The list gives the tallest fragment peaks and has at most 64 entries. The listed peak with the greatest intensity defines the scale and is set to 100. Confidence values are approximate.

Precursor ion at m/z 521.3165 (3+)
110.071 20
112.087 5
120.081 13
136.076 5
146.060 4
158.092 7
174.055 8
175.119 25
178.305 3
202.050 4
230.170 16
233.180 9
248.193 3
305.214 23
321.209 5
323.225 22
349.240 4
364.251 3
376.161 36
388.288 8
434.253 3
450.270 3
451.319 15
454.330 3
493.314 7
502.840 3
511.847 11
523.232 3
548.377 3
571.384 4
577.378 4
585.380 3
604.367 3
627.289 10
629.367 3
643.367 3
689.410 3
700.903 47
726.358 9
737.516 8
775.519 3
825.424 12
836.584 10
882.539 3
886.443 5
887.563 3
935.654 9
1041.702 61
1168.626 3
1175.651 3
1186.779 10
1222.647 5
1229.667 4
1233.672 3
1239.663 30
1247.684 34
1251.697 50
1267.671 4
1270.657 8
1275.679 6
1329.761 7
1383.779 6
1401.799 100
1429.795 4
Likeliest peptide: (tmtpro)-K(tmtpro)VVSFW(diox)R (strong)
Modified residues: a TMTpro tag on the N-terminus, a TMTpro tag on K1 and dioxidation on W6
Precursor error: +0.2 ppm
Cleavages seen: 6 of 6
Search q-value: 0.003
Residues whose order the peaks leave open: none
Peak annotations:
- 112.087: imm R-NH3
- 120.081: imm F
- 158.092: y1-NH3
- 175.119: y1
- 305.214: cleaved tag
- 376.161: y2-NH3
- 502.840: b4-H2O^2
- 511.847: b4^2
- 523.232: y3-NH3
- 585.380: b5^2
- 627.289: y4
- 726.358: y5
- 737.516: b1
- 825.424: y6
- 836.584: b2
- 935.654: b3

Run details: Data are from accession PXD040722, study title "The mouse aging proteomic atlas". Biological source: Mus musculus. Experimental condition: strain: C57BL/6J; genotype: wild type; mixed in run: ages 6, 15, 24 and 30 months. The protease here was trypsin. The mass spectrometer used for acquisition was Orbitrap Fusion Lumos.